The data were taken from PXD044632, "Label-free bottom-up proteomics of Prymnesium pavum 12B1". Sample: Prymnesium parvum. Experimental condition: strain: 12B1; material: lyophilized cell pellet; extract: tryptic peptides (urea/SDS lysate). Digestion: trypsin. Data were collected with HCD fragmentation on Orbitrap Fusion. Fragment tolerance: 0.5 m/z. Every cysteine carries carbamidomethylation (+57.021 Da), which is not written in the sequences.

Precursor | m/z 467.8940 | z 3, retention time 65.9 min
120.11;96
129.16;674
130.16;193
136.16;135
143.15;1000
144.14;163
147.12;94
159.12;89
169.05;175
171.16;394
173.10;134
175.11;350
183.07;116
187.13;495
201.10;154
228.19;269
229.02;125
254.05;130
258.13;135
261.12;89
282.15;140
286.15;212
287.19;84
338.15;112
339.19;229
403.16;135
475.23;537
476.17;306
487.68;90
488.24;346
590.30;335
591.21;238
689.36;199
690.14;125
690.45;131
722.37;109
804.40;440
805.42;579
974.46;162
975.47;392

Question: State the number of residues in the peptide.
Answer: Residue count: 13.

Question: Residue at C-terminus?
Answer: It is arginine (R).

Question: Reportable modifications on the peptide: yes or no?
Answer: No, nothing to report.

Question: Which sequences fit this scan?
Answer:
1) GAEGLGLDVDHYR 99%

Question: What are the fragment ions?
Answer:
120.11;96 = unknown
129.16;674 = b2
130.16;193 = unknown
136.16;135 = Y immonium
143.15;1000 = unknown
144.14;163 = unknown
147.12;94 = unknown
159.12;89 = unknown
169.05;175 = unknown
171.16;394 = unknown
173.10;134 = unknown
175.11;350 = y1
183.07;116 = unknown
187.13;495 = unknown
201.10;154 = unknown
228.19;269 = unknown
229.02;125 = unknown
254.05;130 = unknown
258.13;135 = b3
261.12;89 = unknown
282.15;140 = unknown
286.15;212 = unknown
287.19;84 = unknown
338.15;112 = y2
339.19;229 = unknown
403.16;135 = y6++
475.23;537 = y3
476.17;306 = unknown
487.68;90 = unknown
488.24;346 = y8++
590.30;335 = y4
591.21;238 = unknown
689.36;199 = y5
690.14;125 = unknown
690.45;131 = unknown
722.37;109 = unknown
804.40;440 = y6
805.42;579 = unknown
974.46;162 = y8
975.47;392 = unknown

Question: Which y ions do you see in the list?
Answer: y1, y2, y3, y4, y5, y6 and y8.